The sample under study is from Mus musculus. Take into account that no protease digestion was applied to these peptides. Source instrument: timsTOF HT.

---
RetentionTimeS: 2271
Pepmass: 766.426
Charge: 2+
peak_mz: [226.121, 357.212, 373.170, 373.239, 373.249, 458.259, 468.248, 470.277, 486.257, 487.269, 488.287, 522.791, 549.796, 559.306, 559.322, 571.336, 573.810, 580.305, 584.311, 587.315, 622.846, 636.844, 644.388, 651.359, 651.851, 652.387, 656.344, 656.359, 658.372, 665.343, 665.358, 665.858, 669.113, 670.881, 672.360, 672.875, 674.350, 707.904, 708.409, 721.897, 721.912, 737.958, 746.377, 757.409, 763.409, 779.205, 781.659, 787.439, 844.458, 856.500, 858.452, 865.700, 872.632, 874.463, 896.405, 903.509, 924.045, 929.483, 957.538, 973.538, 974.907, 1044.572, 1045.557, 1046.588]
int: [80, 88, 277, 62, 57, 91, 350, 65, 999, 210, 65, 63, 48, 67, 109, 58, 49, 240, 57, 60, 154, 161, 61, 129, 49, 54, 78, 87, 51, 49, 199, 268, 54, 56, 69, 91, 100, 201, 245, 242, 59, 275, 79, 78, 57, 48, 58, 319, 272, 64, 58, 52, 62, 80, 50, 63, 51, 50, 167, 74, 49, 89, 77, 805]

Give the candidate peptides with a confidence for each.
[Acetyl]-SDKLPYKVADIGLA
ID confidence: 99%

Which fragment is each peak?
373.249 is y4; 559.306 is y6; 658.372 is y7; 1046.588 is y10; 644.388 is y12 2+; 373.170 is b3; 486.257 is b4; 746.377 is b6; 874.463 is b7; 973.538 is b8; 487.269 is b8 2+; 1044.572 is b9; 522.791 is b9 2+; 580.305 is b10 2+; 636.844 is b11 2+; 665.358 is b12 2+; 721.897 is b13 2+; 571.336 is y11-H2O 2+; 468.248 is b4-H2O; 656.344 is b12-H2O 2+; 458.259 is a4; 757.409 is prec-H2O 2+; 357.212 is int(DKL); 488.287 is int(PYKV); 559.322 is int(PYKVA); 674.350 is int(PYKVAD); 665.858 is b12 2+ isotope

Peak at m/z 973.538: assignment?
The peak at m/z 973.538 is the ion b8, which here means the first 8 residues (SDKLPYKV), charge 1+.

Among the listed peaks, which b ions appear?
b3, b4, b6, b7, b8, b9, b10, b11, b12 and b13.

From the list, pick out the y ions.
y4, y6, y7, y10 and y12.